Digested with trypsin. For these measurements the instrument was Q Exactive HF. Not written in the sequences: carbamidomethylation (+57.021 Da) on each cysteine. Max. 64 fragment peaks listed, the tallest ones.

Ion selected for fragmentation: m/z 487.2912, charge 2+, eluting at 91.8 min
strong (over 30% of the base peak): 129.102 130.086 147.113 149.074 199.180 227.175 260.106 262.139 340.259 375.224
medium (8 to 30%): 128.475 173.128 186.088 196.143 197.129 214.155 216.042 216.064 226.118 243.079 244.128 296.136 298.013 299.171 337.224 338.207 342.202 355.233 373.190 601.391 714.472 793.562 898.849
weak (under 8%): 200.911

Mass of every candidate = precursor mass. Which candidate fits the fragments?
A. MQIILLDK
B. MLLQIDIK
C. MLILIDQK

Option A.

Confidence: firm, 99%
Peak labels:
mz,ion
129.102,y1-H2O
130.086,y1-NH3
147.113,y1
199.180,internal II-CO
227.175,internal II
243.079,b2-NH3
244.128,y2-H2O
260.106,b2
262.139,y2
340.259,internal IIL
342.202,internal LLD
355.233,internal QII
373.190,b3
375.224,y3
601.391,y5
714.472,y6